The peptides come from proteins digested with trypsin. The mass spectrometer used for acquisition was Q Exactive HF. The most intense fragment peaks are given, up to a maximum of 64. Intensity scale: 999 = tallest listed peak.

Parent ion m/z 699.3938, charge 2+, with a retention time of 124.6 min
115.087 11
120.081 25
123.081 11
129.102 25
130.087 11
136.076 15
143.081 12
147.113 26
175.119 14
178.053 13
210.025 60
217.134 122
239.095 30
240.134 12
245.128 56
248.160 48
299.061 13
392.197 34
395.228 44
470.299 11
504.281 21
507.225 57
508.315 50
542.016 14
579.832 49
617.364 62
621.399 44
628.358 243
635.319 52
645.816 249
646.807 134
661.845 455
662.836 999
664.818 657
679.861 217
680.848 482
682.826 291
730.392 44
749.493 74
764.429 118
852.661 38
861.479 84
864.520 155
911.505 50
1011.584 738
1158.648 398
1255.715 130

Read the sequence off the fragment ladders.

Precursor at m/z 699.3938 and 2+, hence neutral mass 1396.773 Da.

y ladder, read from the C-terminal end, beginning with water plus a proton (19.018):
y1 147.113: +128.095 = K
y2 248.160: +101.047 = T
y3 395.228: +147.068 = F
y4 508.315: +113.087 = L/I
y5 621.399: +113.084 = L/I
y6 749.493: +128.094 = K
y7 864.520: +115.027 = D
y8 1011.584: +147.064 = F
y9 1158.648: +147.064 = F
y10 1255.715: +97.067 = P
Mass difference, last y ion to MH+: 142.07 = a gap consistent with A + A

b series read N-terminus first; origin at a proton (1.007):
b2 143.081: +142.074 = a gap consistent with A + A
b3 240.134: +97.053 = P

Sequence with mass gaps: [gap 142.074]PFFDKLLFTK. Mass does not tell L from I, so L stands for either.

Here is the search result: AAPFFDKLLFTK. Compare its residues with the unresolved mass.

142.074 Da is AA, whose residues add up to 142.074.
The peptide's calculated mass is 1396.775 Da.

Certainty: 99%
Fragment matches: 115.087 a2, 120.081 imm. F, 129.102 y1-H2O, 130.087 y1-NH3, 143.081 b2, 147.113 y1, 240.134 b3, 248.160 y2, 392.197 int. PFF, 395.228 y3, 470.299 int. DKLL, 504.281 int. FDKL, 507.225 int. PFFD, 508.315 y4, 579.832 y9^2, 621.399 y5, 628.358 y10^2, 635.319 int. PFFDK, 749.493 y6, 864.520 y7, 1011.584 y8, 1158.648 y9, 1255.715 y10